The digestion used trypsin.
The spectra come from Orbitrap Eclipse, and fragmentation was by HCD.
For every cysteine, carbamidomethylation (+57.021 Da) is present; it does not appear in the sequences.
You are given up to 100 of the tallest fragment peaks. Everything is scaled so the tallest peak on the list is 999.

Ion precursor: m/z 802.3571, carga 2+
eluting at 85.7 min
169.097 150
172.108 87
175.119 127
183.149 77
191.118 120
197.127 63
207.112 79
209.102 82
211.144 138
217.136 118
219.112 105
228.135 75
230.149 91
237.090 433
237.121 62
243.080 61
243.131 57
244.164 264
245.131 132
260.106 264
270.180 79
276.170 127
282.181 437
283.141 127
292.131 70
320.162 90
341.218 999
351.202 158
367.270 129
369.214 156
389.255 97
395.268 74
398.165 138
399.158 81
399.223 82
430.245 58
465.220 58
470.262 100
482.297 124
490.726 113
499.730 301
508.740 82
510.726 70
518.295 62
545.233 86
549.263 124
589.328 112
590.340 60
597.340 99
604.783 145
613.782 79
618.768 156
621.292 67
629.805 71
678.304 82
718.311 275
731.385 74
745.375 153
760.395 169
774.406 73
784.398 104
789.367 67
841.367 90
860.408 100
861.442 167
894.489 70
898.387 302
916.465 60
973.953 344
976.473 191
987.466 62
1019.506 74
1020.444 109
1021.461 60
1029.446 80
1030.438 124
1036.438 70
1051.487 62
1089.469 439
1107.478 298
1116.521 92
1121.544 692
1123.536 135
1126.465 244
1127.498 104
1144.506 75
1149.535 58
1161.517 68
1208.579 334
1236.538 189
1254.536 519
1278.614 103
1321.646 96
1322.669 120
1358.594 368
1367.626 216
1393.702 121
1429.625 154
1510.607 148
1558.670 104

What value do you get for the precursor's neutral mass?
1602.700 Da, where the mass equals 2 times (m/z − 1.00728).

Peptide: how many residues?
It contains 14 residues.

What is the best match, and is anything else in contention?
AFTKPEDACSFIMS
Confidence in the match: firm, 99%

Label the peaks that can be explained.
237.090 → y2+
219.112 → b2+
320.162 → b3+
789.367 → b7+
860.408 → b8+
1020.444 → b9+
510.726 → b9++
1107.478 → b10+
1254.536 → b11+
1367.626 → b12+
430.245 → b4-H2O+
1089.469 → b10-H2O+
545.233 → b10-H2O++
1236.538 → b11-H2O+
618.768 → b11-H2O++
191.118 → a2+